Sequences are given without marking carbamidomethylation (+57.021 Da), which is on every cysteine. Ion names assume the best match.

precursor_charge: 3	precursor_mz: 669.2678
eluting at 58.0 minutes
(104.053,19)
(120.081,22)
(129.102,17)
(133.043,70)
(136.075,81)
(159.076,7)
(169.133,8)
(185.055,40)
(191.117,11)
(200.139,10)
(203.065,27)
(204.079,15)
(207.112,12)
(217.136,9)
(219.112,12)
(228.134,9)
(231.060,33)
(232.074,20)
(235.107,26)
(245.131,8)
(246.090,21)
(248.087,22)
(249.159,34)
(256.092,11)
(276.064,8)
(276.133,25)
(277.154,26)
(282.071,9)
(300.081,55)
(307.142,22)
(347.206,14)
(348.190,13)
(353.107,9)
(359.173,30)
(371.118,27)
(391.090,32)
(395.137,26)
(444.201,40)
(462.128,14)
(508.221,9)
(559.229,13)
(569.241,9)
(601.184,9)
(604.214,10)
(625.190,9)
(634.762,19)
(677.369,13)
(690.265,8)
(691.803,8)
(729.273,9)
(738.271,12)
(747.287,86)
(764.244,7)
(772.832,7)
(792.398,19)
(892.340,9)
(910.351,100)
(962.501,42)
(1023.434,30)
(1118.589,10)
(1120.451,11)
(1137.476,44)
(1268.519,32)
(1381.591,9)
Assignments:
ion	m/z
y2	307.142
y3	444.201
y4	559.229
y5	690.265
y6	747.287
y7	910.351
y8	1023.434
y9	1137.476
y9(2+)	569.241
y10	1268.519
y10(2+)	634.762
y11	1381.591
y12(2+)	772.832
b2	231.060
b3	391.090
b4	462.128
b5	625.190
b6	738.271
y1-H2O	129.102
y6-H2O	729.273
y7-H2O	892.340
y9-NH3	1120.451
a2	203.065
int NL-CO	200.139
int CA-CO	204.079
int AY-CO	207.112
int LM-CO	217.136
int NL	228.134
int CA	232.074
int AY	235.107
int LM	245.131
int MN	246.090
int YL-CO	249.159
int DC	276.064
int YL	277.154
int AYL	348.190
int LMN	359.173
int CAY	395.137
int CAYL	508.221
immonium M	104.053
immonium C(cam)	133.043
immonium Y	136.075
Suggested sequence: DDCAYLMNLYGMDHCK (almost certain, 99%)
Chemical formula: C83H124N22O28S4
Precursor error: -1.1 ppm
Intensity explained: 73%
Cleavages seen: 13 of 15
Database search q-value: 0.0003
Source protein: Uncharacterized protein LOC116297886 (LOC116297886, A0A6P8I2N1)
Precursor neutral mass: 2004.782 Da
Stretches of unproven order: C15-K16
Likely interfering peptide: FAGVGLDAVQGFR (2+), giving b2 219.112, b3 276.133, y6 677.369, y7 792.398, y9 962.501, y11 1118.589

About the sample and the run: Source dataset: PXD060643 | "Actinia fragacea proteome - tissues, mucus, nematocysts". The sample was prepared from Actinia fragacea. Recorded for this sample: extract: SDT buffer protein extract, trypsin digest. For digestion, trypsin was used. Instrument = Q Exactive HF; fragmentation = HCD.